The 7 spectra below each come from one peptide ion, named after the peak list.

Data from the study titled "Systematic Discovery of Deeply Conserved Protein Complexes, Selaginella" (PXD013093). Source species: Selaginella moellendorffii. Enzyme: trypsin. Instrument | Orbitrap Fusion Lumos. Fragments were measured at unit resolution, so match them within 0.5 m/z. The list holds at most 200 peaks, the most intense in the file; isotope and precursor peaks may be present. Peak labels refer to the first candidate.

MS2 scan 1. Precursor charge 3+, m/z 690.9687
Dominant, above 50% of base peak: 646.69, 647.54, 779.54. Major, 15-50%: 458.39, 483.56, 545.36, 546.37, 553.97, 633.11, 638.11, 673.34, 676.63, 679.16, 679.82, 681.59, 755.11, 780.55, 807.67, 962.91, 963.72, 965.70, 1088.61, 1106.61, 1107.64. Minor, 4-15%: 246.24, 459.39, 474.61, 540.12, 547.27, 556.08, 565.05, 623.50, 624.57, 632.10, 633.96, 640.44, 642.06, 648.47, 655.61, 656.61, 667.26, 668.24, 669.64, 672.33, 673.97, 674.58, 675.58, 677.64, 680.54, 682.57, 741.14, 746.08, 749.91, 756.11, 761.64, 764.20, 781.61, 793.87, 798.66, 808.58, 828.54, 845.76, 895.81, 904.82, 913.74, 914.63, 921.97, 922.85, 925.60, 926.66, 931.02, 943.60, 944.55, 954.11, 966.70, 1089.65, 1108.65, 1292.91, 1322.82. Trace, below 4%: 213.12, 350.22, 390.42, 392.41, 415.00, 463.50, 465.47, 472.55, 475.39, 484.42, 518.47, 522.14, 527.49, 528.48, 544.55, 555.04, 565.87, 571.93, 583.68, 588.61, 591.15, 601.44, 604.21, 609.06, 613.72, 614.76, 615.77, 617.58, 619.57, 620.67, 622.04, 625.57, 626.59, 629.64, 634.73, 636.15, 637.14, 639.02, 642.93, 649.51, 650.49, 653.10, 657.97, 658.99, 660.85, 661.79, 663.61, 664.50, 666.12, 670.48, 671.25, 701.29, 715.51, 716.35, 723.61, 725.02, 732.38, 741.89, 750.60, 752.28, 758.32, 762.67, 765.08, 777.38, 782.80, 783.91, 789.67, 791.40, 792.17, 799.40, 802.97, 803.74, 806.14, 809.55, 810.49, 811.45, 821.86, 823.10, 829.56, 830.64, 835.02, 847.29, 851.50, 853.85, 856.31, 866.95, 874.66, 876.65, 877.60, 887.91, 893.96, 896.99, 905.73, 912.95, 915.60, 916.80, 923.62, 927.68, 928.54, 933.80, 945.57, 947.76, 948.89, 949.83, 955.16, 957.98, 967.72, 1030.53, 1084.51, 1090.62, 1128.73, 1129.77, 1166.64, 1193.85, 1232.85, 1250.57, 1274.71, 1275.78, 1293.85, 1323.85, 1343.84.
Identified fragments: y2 246.24 | y4 458.39 | y5 545.36 | y7 779.54 | y8 965.70 | y8 2+ 483.56 | y9 1128.73 | y11 2+ 679.16 | b5 715.51 | b6 828.54 | b7 943.60 | b8 1106.61 | b8 2+ 553.97 | b9 2+ 646.69 | b11 2+ 764.20 | b12 2+ 807.67 | b14 2+ 913.74 | b7-H2O 925.60 | b8-H2O 1088.61 | b9-H2O 2+ 638.11 | b10-H2O 2+ 681.59 | b11-H2O 2+ 755.11 | b12-H2O 2+ 798.66 | b15-H2O 2+ 954.11 | y4 iso1 459.39 | y5 iso1 546.37 | b5 iso1 716.35 | y7 iso1 780.55 | b6 iso1 829.56 | b7-H2O iso1 926.66 | b7 iso1 944.55 | y8 iso1 966.70 | b8-H2O iso1 1089.65 | b8 iso1 1107.64
Top candidate: EM(ox)DHWIDYWSFSPDVK
Certainty: firm, 98%
Calculated mass: 2069.8829 Da
Precursor mass error: +0.6 ppm
Backbone bonds with an ion: 8 of 15
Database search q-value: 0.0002
Protein match: Uncharacterized protein (SELMODRAFT_233415, D8S8T4)
Order not fixed by the main ion series: E1-W5, S10-F11, P13-D14, V15-K16

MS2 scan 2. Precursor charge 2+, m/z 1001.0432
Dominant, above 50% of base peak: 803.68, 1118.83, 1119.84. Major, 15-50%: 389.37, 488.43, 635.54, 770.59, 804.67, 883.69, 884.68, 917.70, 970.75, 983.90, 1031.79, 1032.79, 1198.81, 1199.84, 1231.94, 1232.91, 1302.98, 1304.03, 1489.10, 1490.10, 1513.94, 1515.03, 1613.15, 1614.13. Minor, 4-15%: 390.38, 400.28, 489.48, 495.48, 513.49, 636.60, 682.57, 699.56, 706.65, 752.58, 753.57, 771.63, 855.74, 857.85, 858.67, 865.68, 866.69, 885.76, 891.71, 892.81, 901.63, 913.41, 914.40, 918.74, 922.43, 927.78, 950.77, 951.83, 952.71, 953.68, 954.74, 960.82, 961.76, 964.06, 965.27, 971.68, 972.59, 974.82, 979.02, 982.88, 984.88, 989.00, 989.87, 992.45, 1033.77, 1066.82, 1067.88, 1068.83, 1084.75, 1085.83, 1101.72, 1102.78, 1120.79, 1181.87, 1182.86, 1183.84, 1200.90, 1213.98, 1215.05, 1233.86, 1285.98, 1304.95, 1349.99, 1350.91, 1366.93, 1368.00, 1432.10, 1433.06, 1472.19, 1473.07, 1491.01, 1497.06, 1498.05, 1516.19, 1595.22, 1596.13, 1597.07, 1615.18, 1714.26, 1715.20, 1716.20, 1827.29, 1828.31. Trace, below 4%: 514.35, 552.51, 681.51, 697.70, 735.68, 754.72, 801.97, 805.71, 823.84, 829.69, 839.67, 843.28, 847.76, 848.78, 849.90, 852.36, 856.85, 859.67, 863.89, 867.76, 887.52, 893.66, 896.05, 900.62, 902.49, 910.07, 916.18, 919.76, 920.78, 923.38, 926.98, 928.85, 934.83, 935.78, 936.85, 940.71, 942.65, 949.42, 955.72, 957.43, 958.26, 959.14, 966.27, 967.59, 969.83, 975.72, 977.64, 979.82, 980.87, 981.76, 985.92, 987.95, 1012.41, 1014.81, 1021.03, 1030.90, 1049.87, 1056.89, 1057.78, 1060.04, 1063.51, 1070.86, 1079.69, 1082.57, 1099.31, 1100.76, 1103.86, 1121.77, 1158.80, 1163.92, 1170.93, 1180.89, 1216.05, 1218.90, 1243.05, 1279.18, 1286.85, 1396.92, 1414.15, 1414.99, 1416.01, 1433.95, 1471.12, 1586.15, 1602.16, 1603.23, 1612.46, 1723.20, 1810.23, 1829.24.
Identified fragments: y3 389.37 | y4 488.43 | y5 635.54 | y6 706.65 | y7 803.68 | y8 917.70 | y9 1031.79 | y10 1118.83 | y11 1231.94 | y12 1302.98 | y13 1432.10 | y14 1489.10 | y15 1602.16 | b5 513.49 | b7 699.56 | b8 770.59 | b9 883.69 | b10 970.75 | b11 1084.75 | b12 1198.81 | b14 1366.93 | b15 1513.94 | b16 1613.15 | y10-H2O 1100.76 | y10-NH3 1101.72 | b5-H2O 495.48 | b6-H2O 552.51 | b7-H2O 681.51 | b7-NH3 682.57 | b8-H2O 752.58 | b9-H2O 865.68 | b10-H2O 952.71 | b11-H2O 1066.82 | b12-H2O 1180.89 | b12-NH3 1181.87 | prec-H2O 2+ 992.45 | y3 iso1 390.38 | y4 iso1 489.48 | b5 iso1 514.35 | y5 iso1 636.60 | b8 iso1 771.63 | y7 iso1 804.67 | b9 iso1 884.68 | y8 iso1 918.74 | b10 iso1 971.68 | y9 iso1 1032.79 | b11-H2O iso1 1067.88 | y10 iso1 1119.84 | b12-NH3 iso1 1182.86 | b12 iso1 1199.84 | y11 iso1 1232.91 | y12 iso1 1304.03 | b14 iso1 1368.00 | y13 iso1 1433.06 | y14 iso1 1490.10 | y15 iso1 1603.23 | b16 iso1 1614.13
Top candidate: SAQLIGEAISNNPAFVTLR
Certainty: firm, 99%
Calculated mass: 2000.0691 Da
Precursor mass error: +1.4 ppm
Backbone bonds with an ion: 13 of 18
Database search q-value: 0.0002
Order not fixed by the main ion series: S1-L4, T17-R19

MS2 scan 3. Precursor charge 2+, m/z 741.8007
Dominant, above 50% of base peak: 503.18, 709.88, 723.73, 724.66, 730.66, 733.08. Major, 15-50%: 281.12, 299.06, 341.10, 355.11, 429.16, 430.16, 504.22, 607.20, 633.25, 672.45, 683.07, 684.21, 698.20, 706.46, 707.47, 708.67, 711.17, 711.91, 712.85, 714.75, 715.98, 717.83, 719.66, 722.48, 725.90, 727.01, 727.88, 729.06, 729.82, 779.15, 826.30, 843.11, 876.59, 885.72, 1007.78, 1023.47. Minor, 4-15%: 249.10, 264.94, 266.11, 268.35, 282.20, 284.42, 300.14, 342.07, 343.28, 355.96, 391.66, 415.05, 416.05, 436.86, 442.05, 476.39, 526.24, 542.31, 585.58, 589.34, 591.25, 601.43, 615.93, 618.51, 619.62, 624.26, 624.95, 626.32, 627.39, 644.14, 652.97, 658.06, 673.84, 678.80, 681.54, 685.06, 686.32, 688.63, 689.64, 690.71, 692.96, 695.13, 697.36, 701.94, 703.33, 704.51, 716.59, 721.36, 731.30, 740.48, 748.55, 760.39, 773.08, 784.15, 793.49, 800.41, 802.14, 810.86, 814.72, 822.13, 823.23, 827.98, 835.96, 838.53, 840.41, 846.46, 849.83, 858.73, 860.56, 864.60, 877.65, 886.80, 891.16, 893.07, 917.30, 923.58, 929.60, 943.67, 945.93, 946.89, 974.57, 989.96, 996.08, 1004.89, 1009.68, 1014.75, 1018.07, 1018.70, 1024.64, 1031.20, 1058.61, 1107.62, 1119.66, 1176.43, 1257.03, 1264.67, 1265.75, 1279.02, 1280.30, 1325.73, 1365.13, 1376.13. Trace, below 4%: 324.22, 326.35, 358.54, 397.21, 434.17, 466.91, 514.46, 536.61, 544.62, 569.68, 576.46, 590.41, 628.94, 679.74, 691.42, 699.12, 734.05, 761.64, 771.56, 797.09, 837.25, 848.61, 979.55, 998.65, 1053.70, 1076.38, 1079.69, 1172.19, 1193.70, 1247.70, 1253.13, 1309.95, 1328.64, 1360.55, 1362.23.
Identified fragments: y10 1264.67 | y10 2+ 633.25 | y11 2+ 706.46 | b5 607.20 | y6-NH3 731.30 | b5-H2O 589.34 | b10-NH3 1176.43 | prec-H2O 2+ 733.08 | b5-H2O iso1 590.41 | y10 iso1 1265.75
Top candidate: AM(ox)QEMQENNTDR
Certainty: good, 90%
Next best: AMQEM(ox)QENNTDR (speculative, 5%)
Calculated mass: 1481.5875 Da
Precursor mass error: -0.4 ppm
Backbone bonds with an ion: 3 of 11
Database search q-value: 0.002
Order not fixed by the main ion series: Q3-M5, Q6-R12

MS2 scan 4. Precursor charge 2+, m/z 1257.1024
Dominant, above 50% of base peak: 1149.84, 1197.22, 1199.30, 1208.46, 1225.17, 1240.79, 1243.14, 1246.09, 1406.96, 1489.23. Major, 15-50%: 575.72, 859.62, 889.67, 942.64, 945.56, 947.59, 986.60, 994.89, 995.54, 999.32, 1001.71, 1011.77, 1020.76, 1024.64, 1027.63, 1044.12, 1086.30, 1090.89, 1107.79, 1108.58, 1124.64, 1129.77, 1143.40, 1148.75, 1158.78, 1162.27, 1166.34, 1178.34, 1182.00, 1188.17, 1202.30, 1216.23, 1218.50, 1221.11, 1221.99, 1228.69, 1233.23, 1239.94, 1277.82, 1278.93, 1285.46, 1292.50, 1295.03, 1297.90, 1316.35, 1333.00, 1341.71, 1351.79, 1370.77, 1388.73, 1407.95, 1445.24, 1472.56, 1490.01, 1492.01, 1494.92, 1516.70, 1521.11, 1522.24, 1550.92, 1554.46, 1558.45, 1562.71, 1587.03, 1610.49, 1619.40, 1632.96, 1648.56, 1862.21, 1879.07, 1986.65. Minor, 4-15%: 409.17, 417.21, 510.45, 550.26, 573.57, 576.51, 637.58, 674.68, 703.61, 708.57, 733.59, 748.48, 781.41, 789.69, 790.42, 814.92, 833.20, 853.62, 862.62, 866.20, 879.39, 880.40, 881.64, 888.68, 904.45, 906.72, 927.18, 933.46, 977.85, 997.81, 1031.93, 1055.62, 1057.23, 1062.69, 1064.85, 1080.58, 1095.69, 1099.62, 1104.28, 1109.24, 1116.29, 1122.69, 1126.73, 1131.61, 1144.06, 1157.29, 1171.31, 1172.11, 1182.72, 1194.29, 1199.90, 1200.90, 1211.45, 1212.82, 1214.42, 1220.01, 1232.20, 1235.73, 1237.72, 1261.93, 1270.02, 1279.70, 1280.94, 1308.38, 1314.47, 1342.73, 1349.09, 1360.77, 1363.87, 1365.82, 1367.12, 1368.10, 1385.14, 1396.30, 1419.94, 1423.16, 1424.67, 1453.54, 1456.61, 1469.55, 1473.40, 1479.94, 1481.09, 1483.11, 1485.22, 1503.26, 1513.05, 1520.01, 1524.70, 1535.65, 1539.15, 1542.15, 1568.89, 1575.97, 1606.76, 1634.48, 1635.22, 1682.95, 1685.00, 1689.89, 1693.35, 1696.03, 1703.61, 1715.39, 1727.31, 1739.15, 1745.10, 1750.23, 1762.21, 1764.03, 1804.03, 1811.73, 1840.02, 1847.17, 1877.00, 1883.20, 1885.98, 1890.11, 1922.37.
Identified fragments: y6 674.68 | y7 789.69 | y10 1148.75 | y11 1277.82 | y12 1406.96 | y13 1520.01 | y14 1632.96 | y16 1877.00 | y21 2+ 1221.99 | b6 637.58 | b8 881.64 | b10 1107.79 | b12 1365.82 | b13 1494.92 | b16 1840.02 | y9-H2O 1001.71 | y15-NH3 1745.10 | a8 853.62 | y11 iso1 1278.93 | y12 iso1 1407.95
Top candidate: AAFSFIDELLEEEDDDVLSSLR
Certainty: good, 90%
Calculated mass: 2512.1857 Da
Precursor mass error: +1.8 ppm
Backbone bonds with an ion: 10 of 21
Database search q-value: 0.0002
Protein match: DUF4336 domain-containing protein (SELMODRAFT_131912, D8T4L8)
Order not fixed by the main ion series: A2-I6, D7-E8, V17-R22

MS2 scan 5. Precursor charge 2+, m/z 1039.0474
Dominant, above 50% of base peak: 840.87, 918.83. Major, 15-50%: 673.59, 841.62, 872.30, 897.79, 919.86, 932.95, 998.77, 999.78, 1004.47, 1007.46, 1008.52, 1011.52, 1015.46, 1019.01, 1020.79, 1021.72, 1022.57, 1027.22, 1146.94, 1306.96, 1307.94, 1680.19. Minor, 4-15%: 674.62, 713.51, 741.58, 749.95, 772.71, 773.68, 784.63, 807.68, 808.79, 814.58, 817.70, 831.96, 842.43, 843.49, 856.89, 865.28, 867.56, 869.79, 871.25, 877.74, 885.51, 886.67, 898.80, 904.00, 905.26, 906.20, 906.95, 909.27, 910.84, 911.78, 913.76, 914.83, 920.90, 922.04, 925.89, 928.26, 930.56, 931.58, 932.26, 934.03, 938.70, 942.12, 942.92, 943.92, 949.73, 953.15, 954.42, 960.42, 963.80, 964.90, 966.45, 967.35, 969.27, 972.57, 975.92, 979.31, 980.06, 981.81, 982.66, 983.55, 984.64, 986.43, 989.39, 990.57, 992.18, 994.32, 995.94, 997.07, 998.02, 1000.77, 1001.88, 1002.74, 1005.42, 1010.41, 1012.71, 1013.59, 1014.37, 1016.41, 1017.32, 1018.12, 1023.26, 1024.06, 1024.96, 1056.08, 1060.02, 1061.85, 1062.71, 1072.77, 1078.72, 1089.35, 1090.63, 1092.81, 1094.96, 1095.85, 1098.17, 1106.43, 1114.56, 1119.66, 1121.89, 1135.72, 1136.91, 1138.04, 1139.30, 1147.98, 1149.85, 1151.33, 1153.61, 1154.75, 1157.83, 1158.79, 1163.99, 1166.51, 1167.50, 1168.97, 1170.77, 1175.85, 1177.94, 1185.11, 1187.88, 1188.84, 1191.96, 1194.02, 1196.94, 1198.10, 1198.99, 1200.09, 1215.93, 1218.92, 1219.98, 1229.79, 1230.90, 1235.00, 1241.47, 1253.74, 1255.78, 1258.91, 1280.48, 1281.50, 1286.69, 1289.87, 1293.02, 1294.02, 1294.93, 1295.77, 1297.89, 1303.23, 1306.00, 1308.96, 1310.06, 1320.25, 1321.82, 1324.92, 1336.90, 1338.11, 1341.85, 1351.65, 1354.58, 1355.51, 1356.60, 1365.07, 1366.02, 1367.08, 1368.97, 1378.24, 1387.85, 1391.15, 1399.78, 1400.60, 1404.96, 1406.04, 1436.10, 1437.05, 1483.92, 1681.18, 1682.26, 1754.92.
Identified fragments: y6 673.59 | y7 772.71 | y10 999.78 | y11 1146.94 | y12 1294.02 | y13 1365.07 | y16 1680.19 | y16 2+ 840.87 | y17 2+ 897.79 | y18 2+ 954.42 | b7 713.51 | b8 784.63 | b9 931.58 | b10 1078.72 | b11 1135.72 | b13 1306.00 | b14 1404.96 | y10-H2O 981.81 | b14-NH3 1387.85 | y6 iso1 674.62 | y7 iso1 773.68 | y10 iso1 1000.77 | b11 iso1 1136.91 | y11 iso1 1147.98 | y13 iso1 1366.02 | b14 iso1 1406.04 | y16 iso1 1681.18
Top candidate: AVLNPM(ox)AAM(ox)FGGIVGQEVLK
Certainty: firm, 99%
Calculated mass: 2076.0748 Da
Precursor mass error: +2.6 ppm
Backbone bonds with an ion: 10 of 19
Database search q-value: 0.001
Order not fixed by the main ion series: A1-V2, P5-A7, G12-I13, G15-K20

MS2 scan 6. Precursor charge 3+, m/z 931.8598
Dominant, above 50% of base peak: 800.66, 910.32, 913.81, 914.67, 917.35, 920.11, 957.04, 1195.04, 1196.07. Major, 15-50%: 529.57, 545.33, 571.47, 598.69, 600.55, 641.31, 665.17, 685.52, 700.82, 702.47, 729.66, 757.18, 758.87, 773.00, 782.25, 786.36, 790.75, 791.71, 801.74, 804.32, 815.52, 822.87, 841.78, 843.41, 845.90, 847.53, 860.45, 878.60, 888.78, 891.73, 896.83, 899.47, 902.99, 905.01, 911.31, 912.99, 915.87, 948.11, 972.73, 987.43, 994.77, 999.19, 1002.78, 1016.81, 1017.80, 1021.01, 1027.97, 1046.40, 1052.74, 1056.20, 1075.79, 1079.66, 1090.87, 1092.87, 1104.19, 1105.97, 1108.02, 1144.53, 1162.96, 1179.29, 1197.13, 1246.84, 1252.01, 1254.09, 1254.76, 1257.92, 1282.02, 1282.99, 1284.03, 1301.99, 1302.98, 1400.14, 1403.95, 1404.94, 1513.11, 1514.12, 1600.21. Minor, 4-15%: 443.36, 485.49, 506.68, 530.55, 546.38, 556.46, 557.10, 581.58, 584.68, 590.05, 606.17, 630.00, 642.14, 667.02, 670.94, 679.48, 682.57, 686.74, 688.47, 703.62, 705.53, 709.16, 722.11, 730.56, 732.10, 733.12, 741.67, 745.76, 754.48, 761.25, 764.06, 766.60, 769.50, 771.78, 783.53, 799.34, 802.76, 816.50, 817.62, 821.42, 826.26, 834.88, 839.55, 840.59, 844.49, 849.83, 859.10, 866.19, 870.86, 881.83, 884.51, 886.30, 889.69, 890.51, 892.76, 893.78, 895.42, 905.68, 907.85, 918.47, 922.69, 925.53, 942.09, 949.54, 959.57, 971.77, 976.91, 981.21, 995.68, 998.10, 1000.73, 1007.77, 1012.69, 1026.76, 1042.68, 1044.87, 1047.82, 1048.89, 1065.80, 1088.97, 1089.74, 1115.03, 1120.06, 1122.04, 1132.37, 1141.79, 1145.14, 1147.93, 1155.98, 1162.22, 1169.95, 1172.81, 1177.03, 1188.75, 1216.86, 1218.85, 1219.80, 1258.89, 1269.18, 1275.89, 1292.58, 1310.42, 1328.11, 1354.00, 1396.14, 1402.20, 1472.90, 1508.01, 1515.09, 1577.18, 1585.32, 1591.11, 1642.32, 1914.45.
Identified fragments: y4 529.57 | y5 600.55 | y6 729.66 | y7 800.66 | y8 913.81 | y9 1026.76 | y11 1195.04 | y12 1282.02 | y22 2+ 1105.97 | y24 2+ 1218.85 | b5 584.68 | b6 685.52 | b12 1257.92 | b13 2+ 665.17 | b14 1400.14 | b14 2+ 700.82 | b15 1513.11 | b15 2+ 757.18 | b16 1600.21 | b25 2+ 1254.09 | b26 2+ 1310.42 | y6 iso1 730.56 | y7 iso1 801.74 | y11 iso1 1196.07 | b12 iso1 1258.89
Top candidate: EEVLLTSSDAVLAALSPALLAEAQLLR
Certainty: firm, 99%
Calculated mass: 2792.5535 Da
Precursor mass error: +1.4 ppm
Backbone bonds with an ion: 16 of 26
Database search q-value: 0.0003
Order not fixed by the main ion series: E1-V3, S7-L12, P17-A18, Q24-L25

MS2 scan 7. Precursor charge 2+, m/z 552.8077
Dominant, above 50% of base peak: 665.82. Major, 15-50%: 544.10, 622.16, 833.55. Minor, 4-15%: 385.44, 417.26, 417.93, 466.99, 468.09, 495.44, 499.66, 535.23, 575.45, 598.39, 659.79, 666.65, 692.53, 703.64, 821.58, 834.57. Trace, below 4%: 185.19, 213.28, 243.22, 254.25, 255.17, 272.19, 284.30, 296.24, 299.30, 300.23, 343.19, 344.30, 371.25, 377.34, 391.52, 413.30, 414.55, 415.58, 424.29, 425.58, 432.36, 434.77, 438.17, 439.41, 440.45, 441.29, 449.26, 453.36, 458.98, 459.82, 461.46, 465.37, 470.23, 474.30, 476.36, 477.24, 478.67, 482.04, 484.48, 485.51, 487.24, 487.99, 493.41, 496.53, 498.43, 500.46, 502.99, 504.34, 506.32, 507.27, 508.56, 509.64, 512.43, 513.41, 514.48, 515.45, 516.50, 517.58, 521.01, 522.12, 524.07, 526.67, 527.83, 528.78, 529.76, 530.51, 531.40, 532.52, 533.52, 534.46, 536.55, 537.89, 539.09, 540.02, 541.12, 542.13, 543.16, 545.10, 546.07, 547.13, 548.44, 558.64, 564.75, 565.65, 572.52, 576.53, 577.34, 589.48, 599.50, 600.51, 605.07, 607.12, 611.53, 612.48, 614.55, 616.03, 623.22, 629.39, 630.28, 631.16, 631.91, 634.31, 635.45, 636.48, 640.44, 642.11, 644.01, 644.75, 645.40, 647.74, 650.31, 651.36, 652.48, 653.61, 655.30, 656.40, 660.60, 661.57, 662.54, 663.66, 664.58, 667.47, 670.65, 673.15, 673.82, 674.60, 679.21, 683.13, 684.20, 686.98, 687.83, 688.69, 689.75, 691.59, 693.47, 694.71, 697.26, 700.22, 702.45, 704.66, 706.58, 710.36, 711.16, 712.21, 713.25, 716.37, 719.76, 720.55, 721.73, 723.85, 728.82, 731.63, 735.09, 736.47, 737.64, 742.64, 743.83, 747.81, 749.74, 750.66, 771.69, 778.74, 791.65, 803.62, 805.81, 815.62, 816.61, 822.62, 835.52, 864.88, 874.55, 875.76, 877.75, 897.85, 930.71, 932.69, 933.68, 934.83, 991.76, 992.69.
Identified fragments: y2 272.19 | y5 635.45 | y6 692.53 | y7 821.58 | b4 413.30 | b8 833.55 | y2-H2O 254.25 | prec-H2O 2+ 544.10 | y5 iso1 636.48 | y6 iso1 693.47 | y7 iso1 822.62 | b8 iso1 834.57
Top candidate: LGLEGSYIPR
Certainty: good, 90%
Calculated mass: 1103.5975 Da
Precursor mass error: +3.0 ppm
Backbone bonds with an ion: 4 of 9
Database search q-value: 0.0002
Order not fixed by the main ion series: L1-L3, S6-I8, P9-R10